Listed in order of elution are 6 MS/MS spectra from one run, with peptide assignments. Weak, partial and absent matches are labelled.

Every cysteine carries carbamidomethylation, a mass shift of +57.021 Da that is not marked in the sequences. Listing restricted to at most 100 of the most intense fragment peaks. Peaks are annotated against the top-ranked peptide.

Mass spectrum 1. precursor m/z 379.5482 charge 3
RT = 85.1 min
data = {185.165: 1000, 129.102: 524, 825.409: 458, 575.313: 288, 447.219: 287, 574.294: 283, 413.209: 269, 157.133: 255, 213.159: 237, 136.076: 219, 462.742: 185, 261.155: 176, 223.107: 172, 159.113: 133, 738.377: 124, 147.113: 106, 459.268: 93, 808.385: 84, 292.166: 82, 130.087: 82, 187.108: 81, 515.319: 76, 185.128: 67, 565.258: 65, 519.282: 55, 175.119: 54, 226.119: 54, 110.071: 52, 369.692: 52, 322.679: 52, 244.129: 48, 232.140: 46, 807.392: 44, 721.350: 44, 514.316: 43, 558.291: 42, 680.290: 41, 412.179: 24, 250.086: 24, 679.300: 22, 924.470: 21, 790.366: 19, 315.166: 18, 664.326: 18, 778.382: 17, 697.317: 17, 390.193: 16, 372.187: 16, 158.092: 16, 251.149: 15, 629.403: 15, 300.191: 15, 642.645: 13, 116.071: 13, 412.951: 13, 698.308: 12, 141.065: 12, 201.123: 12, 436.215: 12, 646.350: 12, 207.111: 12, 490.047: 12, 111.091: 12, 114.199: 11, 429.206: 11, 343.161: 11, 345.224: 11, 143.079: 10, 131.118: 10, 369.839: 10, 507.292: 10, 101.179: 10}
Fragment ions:
147.113  y(1)
261.155  y(2)
390.193  y(3)
447.219  y(4)
575.313  y(5)
738.377  y(6)
369.692  y(6) 2+
825.409  y(7)
413.209  y(7) 2+
924.470  y(8)
462.742  y(8) 2+
519.282  y(9) 2+
213.159  b(2)
129.102  y(1)-H2O
130.087  y(1)-NH3
244.129  y(2)-NH3
372.187  y(3)-H2O
429.206  y(4)-H2O
558.291  y(5)-NH3
721.350  y(6)-NH3
807.392  y(7)-H2O
808.385  y(7)-NH3
185.165  a(2)
159.113  internal VS-CO
187.108  internal VS
292.166  internal YK
300.191  internal LVS
315.166  internal KGE
436.215  internal SYKG
136.076  imm. Y
Rank 1: VLVSYKGENK, 99%
Calculated mass: 1135.6237 Da | Error: -0.8 ppm | Source protein: Heat shock 70 kDa protein 1-like (HSPA1L, P34931) | Residues: 105-114 | Order taken from the database: none

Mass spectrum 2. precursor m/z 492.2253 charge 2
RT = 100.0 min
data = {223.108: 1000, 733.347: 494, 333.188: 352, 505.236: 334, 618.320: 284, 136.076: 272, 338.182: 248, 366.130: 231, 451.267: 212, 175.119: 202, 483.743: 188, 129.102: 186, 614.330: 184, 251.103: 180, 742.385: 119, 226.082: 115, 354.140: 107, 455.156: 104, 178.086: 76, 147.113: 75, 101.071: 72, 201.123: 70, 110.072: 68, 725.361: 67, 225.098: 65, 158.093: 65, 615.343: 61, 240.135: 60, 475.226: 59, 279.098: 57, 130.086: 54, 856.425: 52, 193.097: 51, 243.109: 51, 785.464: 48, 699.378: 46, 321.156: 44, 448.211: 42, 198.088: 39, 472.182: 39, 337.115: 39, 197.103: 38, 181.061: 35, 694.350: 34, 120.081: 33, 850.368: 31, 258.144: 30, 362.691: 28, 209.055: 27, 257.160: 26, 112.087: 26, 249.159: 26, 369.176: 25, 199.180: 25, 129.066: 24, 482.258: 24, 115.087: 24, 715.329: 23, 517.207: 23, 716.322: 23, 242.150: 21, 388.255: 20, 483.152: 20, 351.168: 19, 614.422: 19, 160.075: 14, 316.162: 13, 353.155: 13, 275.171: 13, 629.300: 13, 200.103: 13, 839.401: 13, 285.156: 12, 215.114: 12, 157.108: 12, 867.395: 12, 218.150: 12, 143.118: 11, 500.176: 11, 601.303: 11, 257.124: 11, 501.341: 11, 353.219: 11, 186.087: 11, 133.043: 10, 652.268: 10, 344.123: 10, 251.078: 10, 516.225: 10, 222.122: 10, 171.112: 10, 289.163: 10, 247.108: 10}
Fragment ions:
175.119  y(1)
333.188  y(3)
448.211  y(4)
505.236  y(5)
618.320  y(6)
733.347  y(7)
251.103  b(2)
366.130  b(3)
157.108  y(1)-H2O
158.093  y(1)-NH3
215.114  y(2)-NH3
316.162  y(3)-NH3
716.322  y(7)-NH3
223.108  a(2)
143.118  internal LG-CO
171.112  internal LG
279.098  internal YD
112.087  imm. R-NH3
136.076  imm. Y
Rank 1: SYDLGDTGR, 99%
Calculated mass: 982.4356 Da | Error: +0.5 ppm | Source protein: EF-hand calcium-binding domain-containing protein 6 (EFCAB6, Q5THR3) | Residues: 515-523 | Order taken from the database: S1-Y2, T7-G8
Probable co-eluting peptide: QNQYIYR, charge 2, m/z 492.75; its peaks: b(2) 243.109, y(2) 338.182, y(3) 451.267, y(4) 614.330, y(5) 742.385, y(6) 856.425

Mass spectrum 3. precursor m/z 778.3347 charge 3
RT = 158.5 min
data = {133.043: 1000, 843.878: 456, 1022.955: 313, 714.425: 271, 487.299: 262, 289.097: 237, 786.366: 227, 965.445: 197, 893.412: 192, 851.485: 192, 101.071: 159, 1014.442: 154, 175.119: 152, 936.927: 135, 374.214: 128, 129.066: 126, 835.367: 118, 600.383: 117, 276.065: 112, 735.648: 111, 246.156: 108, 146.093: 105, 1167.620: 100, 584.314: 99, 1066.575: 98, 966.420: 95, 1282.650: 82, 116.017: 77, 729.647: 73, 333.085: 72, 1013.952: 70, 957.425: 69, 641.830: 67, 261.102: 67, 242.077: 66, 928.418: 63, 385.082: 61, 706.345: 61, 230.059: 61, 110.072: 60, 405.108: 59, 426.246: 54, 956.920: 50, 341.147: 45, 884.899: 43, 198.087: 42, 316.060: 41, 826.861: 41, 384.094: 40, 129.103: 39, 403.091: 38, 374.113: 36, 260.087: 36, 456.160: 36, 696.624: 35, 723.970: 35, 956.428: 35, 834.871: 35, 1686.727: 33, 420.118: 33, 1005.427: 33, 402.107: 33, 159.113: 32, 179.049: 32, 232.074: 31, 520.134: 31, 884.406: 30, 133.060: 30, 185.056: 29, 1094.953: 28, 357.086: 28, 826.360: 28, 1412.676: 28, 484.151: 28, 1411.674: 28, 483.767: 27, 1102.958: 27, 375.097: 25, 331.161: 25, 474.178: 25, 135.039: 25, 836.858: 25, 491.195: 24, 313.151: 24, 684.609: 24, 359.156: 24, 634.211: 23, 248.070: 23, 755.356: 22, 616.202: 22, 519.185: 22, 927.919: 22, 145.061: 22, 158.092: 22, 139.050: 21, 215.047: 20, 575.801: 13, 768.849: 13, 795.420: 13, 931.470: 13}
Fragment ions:
175.119  y(1)
246.156  y(2)
374.214  y(3)
487.299  y(4)
600.383  y(5)
714.425  y(6)
851.485  y(7)
426.246  y(7) 2+
1066.575  y(9)
1167.620  y(10)
584.314  y(10) 2+
1282.650  y(11)
641.830  y(11) 2+
706.345  y(12) 2+
786.366  y(13) 2+
843.878  y(14) 2+
893.412  y(15) 2+
936.927  y(16) 2+
965.445  y(17) 2+
1022.955  y(18) 2+
1102.958  y(19) 2+
735.648  y(19) 3+
129.066  b(2)
289.097  b(3)
158.092  y(1)-NH3
575.801  y(10)-NH3 2+
834.871  y(14)-H2O 2+
835.367  y(14)-NH3 2+
884.406  y(15)-H2O 2+
884.899  y(15)-NH3 2+
927.919  y(16)-H2O 2+
928.418  y(16)-NH3 2+
956.428  y(17)-H2O 2+
956.920  y(17)-NH3 2+
1013.952  y(18)-H2O 2+
1014.442  y(18)-NH3 2+
101.071  a(2)
261.102  a(3)
145.061  internal GS
232.074  internal AC
242.077  internal N(deam)GS-H2O
248.070  internal CN(deam)-CO
260.087  internal N(deam)GS
276.065  internal CN(deam)
333.085  internal CN(deam)G
359.156  internal N(deam)GSV
405.108  internal DCE
420.118  internal CN(deam)GS
520.134  internal DCED
110.072  imm. H
133.043  imm. C(cam)
957.425  y(17)-NH3 2+ 13C
Rank 1: GACN(deam)GSVDCEDTTNHNILQAR, 99%
Calculated mass: 2331.9808 Da | Error: +0.6 ppm | Source protein: Zona pellucida-binding protein 2 (ZPBP2, Q6X784) | Residues: 218-238 | Order taken from the database: G1-A2, T13-N14

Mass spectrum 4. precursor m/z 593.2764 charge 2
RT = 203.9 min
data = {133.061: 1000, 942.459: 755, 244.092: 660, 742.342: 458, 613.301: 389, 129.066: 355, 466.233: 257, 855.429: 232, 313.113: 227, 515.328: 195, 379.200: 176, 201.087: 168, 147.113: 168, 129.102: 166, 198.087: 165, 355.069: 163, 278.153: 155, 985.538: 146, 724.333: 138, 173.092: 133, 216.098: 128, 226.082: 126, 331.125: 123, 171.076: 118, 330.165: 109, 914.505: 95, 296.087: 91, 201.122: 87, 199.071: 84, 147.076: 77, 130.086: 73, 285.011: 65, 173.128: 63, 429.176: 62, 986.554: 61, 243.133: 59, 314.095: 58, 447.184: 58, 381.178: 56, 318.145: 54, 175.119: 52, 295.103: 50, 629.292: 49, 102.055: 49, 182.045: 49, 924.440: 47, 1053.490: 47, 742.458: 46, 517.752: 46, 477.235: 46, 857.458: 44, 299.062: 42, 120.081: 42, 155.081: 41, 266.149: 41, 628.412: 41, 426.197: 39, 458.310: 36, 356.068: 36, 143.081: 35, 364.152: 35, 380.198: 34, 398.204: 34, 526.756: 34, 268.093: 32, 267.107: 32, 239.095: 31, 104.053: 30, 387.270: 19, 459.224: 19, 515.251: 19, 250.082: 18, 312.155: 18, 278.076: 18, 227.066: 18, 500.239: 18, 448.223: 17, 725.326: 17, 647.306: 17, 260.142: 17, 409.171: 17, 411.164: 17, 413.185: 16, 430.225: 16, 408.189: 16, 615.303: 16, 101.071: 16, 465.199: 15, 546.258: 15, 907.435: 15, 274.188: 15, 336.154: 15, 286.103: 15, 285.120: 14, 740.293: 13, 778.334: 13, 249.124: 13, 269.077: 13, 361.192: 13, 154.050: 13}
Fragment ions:
147.113  y(1)
278.153  y(2)
379.200  y(3)
466.233  y(4)
613.301  y(5)
742.342  y(6)
855.429  y(7)
942.459  y(8)
244.092  b(2)
331.125  b(3)
129.102  y(1)-H2O
130.086  y(1)-NH3
260.142  y(2)-H2O
361.192  y(3)-H2O
448.223  y(4)-H2O
724.333  y(6)-H2O
924.440  y(8)-H2O
1053.490  y(9)-NH3
526.756  y(9)-H2O 2+
226.082  b(2)-H2O
227.066  b(2)-NH3
313.113  b(3)-H2O
314.095  b(3)-NH3
426.197  b(4)-H2O
216.098  a(2)
173.128  internal SL-CO
201.122  internal SL
243.133  internal LE
312.155  internal SLE-H2O
318.145  internal FST-H2O
330.165  internal SLE
336.154  internal FST
364.152  internal EFS
465.199  internal EFST
477.235  internal SLEF
101.071  imm. Q
102.055  imm. E
104.053  imm. M
120.081  imm. F
Rank 1: N(deam)QSLEFSTMK, 75% / NQ(deam)SLEFSTMK, 20%
Source protein: A-kinase anchor protein 4 (AKAP4, Q5JQC9) | Residues: 462-471

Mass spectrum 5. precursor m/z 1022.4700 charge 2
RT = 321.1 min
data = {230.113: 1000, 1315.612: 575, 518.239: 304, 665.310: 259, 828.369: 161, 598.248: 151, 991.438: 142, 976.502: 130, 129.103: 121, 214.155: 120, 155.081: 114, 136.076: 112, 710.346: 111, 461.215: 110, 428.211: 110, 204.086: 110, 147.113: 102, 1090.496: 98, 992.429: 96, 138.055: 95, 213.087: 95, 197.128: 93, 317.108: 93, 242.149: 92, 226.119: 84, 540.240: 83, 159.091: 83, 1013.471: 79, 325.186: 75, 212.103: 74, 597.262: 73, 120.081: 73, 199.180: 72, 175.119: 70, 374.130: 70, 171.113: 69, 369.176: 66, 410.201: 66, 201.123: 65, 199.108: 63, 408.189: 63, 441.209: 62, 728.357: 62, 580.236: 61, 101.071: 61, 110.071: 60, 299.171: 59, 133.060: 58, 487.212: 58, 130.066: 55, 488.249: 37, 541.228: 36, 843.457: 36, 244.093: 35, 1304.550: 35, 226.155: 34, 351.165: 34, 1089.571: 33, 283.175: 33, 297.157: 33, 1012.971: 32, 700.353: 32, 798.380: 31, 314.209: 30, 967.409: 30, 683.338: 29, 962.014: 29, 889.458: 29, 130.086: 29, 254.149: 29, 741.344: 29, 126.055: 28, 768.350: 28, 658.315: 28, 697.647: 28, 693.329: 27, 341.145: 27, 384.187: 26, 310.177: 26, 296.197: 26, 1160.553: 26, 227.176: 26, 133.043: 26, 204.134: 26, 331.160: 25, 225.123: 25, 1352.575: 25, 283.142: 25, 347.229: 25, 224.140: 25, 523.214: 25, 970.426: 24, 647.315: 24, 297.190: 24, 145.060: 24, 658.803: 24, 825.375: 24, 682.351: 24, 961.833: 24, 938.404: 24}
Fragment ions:
147.113  y(1)
204.134  y(2)
461.215  y(4)
518.239  y(5)
665.310  y(6)
828.369  y(7)
991.438  y(8)
1090.496  y(9)
1315.612  y(11)
658.315  y(11) 2+
242.149  b(2)
299.171  b(3)
728.357  b(8)
129.103  y(1)-H2O
130.086  y(1)-NH3
224.140  b(2)-H2O
225.123  b(2)-NH3
369.176  b(4)-NH3
540.240  b(6)-H2O
541.228  b(6)-NH3
597.262  b(7)-H2O
598.248  b(7)-NH3
710.346  b(8)-H2O
101.071  a(1)
214.155  a(2)
1012.971  precursor-H2O 2+
1013.471  precursor-NH3 2+
145.060  internal GS
155.081  internal GP
171.113  internal LG
226.119  internal PQ
317.108  internal GSGD
325.186  internal PQV
488.249  internal PQVY
798.380  internal PQVYYF
120.081  imm. F
133.043  imm. C(cam)
136.076  imm. Y
Rank 1: QLGSGDGIPQVYYFGPCGK with an M+1 precursor, 90%
Calculated mass: 2041.9568 Da | Source protein: Casein kinase I isoform gamma-3 (CSNK1G3, Q9Y6M4) | Residues: 92-110 | Order taken from the database: Q1-L2, S4-I8, P9-Q10, P16-C17

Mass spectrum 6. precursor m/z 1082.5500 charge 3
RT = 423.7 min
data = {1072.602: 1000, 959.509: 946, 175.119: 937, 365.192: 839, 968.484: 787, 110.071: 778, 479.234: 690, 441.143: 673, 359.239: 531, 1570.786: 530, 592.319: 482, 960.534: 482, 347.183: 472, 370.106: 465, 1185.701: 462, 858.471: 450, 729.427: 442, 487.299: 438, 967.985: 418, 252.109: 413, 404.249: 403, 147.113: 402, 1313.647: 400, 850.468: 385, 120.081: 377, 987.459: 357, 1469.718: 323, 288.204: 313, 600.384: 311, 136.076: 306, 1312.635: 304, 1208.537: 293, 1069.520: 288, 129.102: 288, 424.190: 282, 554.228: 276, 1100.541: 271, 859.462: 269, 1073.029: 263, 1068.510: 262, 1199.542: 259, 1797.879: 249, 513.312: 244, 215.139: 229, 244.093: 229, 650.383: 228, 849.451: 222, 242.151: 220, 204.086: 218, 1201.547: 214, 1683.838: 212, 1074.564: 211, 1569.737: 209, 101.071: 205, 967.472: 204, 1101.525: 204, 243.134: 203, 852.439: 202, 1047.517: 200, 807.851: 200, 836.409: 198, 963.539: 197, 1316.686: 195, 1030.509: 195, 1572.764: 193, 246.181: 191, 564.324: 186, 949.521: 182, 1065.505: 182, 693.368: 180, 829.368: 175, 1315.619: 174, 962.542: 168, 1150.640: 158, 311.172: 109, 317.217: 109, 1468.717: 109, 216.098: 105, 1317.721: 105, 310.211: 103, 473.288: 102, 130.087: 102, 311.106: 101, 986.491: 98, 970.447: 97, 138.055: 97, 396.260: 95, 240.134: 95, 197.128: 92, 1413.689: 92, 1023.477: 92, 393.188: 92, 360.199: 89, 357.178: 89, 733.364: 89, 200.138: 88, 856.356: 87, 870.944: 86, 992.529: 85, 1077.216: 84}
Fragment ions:
175.119  y(1)
288.204  y(2)
359.239  y(3)
487.299  y(4)
600.384  y(5)
729.427  y(6)
858.471  y(7)
959.509  y(8)
1072.602  y(9)
1185.701  y(10)
1073.029  y(18) 2+
215.139  b(2)
987.459  b(9)
1100.541  b(10)
1315.619  b(12)
197.128  b(2)-H2O
310.211  b(3)-H2O
970.447  b(9)-NH3
357.178  internal LQD
101.071  imm. Q
Rank 1: LTLQDTEDALSQDQLEQMILTEELQAIR with an M+1 precursor, 90%
Calculated mass: 3243.6181 Da | Source protein: Coiled-coil domain-containing protein 40 (CCDC40, Q4G0X9) | Residues: 588-615 | Order taken from the database: L1-T2, L3-A9, S11-Q12, D13-M18

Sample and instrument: The biological material was derived from Homo sapiens. Digestion enzyme: trypsin. Fragmentation used: HCD.